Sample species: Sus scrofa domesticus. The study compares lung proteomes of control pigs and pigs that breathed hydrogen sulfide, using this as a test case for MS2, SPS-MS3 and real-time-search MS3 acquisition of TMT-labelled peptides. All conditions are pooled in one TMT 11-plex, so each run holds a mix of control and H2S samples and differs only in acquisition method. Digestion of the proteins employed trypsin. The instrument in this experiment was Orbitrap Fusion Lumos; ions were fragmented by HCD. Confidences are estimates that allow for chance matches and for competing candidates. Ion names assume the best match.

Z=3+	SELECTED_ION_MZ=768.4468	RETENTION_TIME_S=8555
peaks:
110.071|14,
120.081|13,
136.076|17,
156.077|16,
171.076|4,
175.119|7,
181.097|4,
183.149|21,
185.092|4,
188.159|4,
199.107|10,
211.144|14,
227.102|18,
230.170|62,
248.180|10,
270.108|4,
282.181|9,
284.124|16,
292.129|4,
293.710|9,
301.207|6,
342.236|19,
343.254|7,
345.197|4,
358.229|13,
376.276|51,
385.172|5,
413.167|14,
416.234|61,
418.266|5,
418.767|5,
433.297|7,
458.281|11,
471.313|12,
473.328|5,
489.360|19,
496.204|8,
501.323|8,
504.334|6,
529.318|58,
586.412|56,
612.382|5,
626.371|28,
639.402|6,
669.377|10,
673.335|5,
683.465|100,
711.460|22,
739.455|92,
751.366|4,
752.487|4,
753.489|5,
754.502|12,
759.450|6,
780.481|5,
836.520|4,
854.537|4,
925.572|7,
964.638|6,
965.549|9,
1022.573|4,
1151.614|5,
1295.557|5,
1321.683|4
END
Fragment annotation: 183.149 is IP-28 internal; 185.092 is SP internal; 199.107 is PE-28 internal; 211.144 is IP internal; 227.102 is PE internal; 230.170 is intact tag; 282.181 is PLA internal; 284.124 is PEG internal; 293.710 is y3^2; 301.207 is b1; 342.236 is y4^2; 376.276 is y1; 413.167 is PEGE internal; 416.234 is b2; 489.360 is y2; 501.323 is a3; 529.318 is b3; 586.412 is y3; 626.371 is b4; 683.465 is y4; 711.460 is a5; 739.455 is b5; 754.502 is y5; 964.638 is y7; 965.549 is b7; 1022.573 is b8; 1151.614 is b9; 1321.683 is b11-18
ID: (+229.16)-ADIPLPEGETSPLAPPLK(+229.16)
Estimated confidence: secure, 99%
Mods: a TMT 6/10/11-plex tag on the N-terminus and a TMT 6/10/11-plex tag on K18
Theoretical neutral mass: 2302.3190 Da
Error: -0.2 ppm
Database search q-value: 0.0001
Protein match: V-type proton ATPase subunit a (ATP6V0A2, A0A0B8RTW9)
Protein positions: 75-92
Organism: Sus scrofa
Residues the ladder does not order: P6-E7, T10-S11, P12-L13